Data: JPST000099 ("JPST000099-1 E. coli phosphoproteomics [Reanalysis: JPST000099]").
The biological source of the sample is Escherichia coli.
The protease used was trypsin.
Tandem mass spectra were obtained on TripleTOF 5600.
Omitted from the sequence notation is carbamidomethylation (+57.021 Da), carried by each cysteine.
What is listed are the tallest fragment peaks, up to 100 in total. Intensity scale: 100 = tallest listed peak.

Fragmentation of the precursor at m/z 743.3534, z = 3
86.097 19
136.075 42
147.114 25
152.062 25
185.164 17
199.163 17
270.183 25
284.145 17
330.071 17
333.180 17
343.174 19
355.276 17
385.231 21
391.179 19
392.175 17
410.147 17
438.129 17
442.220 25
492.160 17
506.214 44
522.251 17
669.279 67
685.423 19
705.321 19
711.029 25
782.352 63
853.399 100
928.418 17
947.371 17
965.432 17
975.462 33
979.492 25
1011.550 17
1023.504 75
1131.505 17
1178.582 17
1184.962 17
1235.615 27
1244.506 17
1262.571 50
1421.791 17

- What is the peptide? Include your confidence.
  VLGIETSCDETGIAIYDDEK (confidence 99%)

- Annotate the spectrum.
  86.097: Imm-L/I, 136.075: Imm-Y, 147.114: y1, 185.164: a2, 270.183: b3, 391.179: y3, 506.214: y4, 669.279: y5, 782.352: y6, 853.399: y7, 975.462: b9, 1023.504: y9, 1262.571: b12

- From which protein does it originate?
  tRNA N6-adenosine threonylcarbamoyltransferase (tsaD, Q8XBK3), residues 3 to 22.

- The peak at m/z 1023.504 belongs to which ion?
  m/z 1023.504: y9, the last 9 residues (GIAIYDDEK), charge 1+.

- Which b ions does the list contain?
  b3, b9 and b12.

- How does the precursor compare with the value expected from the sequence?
  The computed m/z is 743.3473; the error is therefore +8.1 ppm.